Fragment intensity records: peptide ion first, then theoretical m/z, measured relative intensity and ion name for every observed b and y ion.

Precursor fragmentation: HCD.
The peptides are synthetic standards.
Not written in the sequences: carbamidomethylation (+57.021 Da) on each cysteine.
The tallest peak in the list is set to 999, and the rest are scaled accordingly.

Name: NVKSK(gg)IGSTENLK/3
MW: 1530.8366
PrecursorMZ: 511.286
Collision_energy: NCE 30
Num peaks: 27
147.113 90 y1
214.119 150 b2
260.197 20 y2
302.669 10 y5++
336.195 50 b5++
342.214 20 b3
374.240 60 y3
374.695 10 y7++
392.737 60 b6++
421.248 20 b7++
429.246 30 b4
431.237 30 y8++
503.282 60 y4
552.306 50 y9++
595.822 80 y10++
604.330 170 y5
636.831 10 b11++
659.870 909 y11++
671.383 110 b5
691.362 230 y6
693.373 30 b12++
709.404 280 y12++
748.384 999 y7
784.468 20 b6
861.468 170 y8
1103.605 20 y9
1190.638 20 y10

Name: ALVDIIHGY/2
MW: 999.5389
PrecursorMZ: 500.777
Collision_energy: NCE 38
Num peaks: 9
182.081 20 y1
185.128 400 b2
239.103 30 y2
376.162 999 y3
399.224 20 b4
489.246 100 y4
602.330 50 y5
717.357 140 y6
816.425 90 y7

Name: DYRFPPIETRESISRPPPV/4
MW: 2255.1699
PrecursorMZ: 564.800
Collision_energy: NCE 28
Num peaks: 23
118.086 210 y1
215.139 100 y2
291.637 30 b4++
312.192 30 y3
340.164 629 b5++
388.690 440 b6++
409.245 60 y4
435.199 80 b3
445.232 40 b7++
526.626 50 y14+++
558.977 230 y15+++
582.267 569 b4
616.651 759 b15+++
619.846 220 y11++
649.002 450 b16+++
652.378 130 y6
660.034 60 y17+++
681.353 80 b17+++
684.367 999 y12++
713.704 50 b18+++
714.388 50 y18+++
740.910 380 y13++
789.436 679 y14++

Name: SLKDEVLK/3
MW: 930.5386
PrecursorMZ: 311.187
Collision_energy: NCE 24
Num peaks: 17
130.602 10 y2++
147.113 779 y1
180.136 40 y3++
201.123 160 b2
222.626 60 b4++
260.197 869 y2
287.148 50 b5++
329.218 20 b3
359.265 220 y3
366.219 999 y6++
422.761 729 y7++
444.245 200 b4
488.308 120 y4
573.288 569 b5
603.335 889 y5
672.356 50 b6
731.430 280 y6

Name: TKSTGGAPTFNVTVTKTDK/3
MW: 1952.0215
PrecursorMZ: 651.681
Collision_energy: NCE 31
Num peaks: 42
147.113 260 y1
230.150 829 b2
262.140 50 y2
296.669 10 y5++
317.182 160 b3
350.685 40 b8++
363.187 270 y3
396.727 170 y7++
401.209 50 b9++
418.230 60 b4
446.261 50 y8++
474.743 40 b10++
475.251 40 b5
491.282 170 y4
503.282 80 y9++
531.764 130 b11++
532.273 100 b6
576.817 70 y10++
581.299 50 b12++
592.330 500 y5
603.310 430 b7
627.340 30 y11++
631.822 10 b13++
675.867 519 y12++
691.398 360 y6
700.362 40 b8
711.385 50 y13++
739.896 40 y14++
768.407 130 y15++
792.446 999 y7
801.410 270 b9
818.931 70 y16++
862.447 290 y17++
891.515 240 y8
948.479 140 b10
1005.557 230 y9
1062.521 200 b11
1152.626 90 y10
1161.590 30 b12
1253.674 50 y11
1350.726 210 y12
1535.806 20 y15